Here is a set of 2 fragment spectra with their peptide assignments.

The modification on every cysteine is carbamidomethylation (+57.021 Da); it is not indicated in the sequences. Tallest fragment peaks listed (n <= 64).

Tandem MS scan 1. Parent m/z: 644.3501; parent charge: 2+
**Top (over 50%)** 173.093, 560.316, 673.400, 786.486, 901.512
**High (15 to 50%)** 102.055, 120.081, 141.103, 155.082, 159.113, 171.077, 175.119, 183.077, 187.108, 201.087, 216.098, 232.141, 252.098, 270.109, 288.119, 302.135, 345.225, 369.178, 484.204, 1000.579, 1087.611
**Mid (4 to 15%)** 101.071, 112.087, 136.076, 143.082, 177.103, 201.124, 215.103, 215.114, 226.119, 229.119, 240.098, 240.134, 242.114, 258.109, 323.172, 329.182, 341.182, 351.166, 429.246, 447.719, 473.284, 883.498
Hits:
* EASVDLLSQIGR (high)
Identified fragments: 901.51 (y8) | 560.32 (y5) | 673.40 (y6) | 786.49 (y7) | 173.09 (a2) | 159.11 (internal-SV-CO) | 270.11 (b3-H2O) | 183.08 (b2-H2O) | 302.14 (internal-SVD) | 175.12 (y1) | 201.09 (b2) | 232.14 (y2) | 1087.61 (y10) | 102.06 (a1) | 187.11 (internal-SV) | 484.20 (b5-H2O) | 288.12 (b3) | 369.18 (b4-H2O) | 216.10 (internal-SQ) | 1000.58 (y9) | 345.23 (y3) | 473.28 (y4) | 229.12 (internal-DL) | 201.12 (internal-LS) | 101.07 (Imm-Q) | 329.18 (internal-LSQ) | 883.50 (y8-H2O) | 112.09 (Imm-R-NH3) | 215.10 (internal-VD) | 215.11 (y2-NH3)

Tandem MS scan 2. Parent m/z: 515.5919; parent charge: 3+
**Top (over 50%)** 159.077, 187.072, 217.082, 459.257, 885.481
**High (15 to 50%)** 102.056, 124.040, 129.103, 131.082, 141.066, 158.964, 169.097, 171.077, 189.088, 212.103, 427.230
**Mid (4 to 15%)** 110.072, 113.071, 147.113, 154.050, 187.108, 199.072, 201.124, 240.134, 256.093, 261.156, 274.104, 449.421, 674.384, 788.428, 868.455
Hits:
* GESEVSAPNSKPTNK (high)
Identified fragments: 885.48 (y8) | 159.08 (a2) | 217.08 (internal-ES) | 459.26 (y4) | 187.07 (b2) | 102.06 (Imm-E) | 189.09 (internal-ES-CO) | 129.10 (y1-H2O) | 131.08 (y2++) | 169.10 (internal-AP) | 212.10 (internal-PN) | 427.23 (internal-PNSK) | 788.43 (y7) | 199.07 (internal-ES-H2O) | 868.46 (y8-NH3) | 256.09 (b3-H2O) | 147.11 (y1) | 261.16 (y2) | 187.11 (internal-VS) | 674.38 (y6) | 274.10 (b3)

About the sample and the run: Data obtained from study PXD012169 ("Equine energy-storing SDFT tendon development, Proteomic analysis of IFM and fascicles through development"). The sample was taken from Equus caballus. Sample conditions: material: superficial digital flexor tendon interfascicular matrix; time: 0 days (not weight-bearing). Digestion enzyme: trypsin. Instrument | Q Exactive.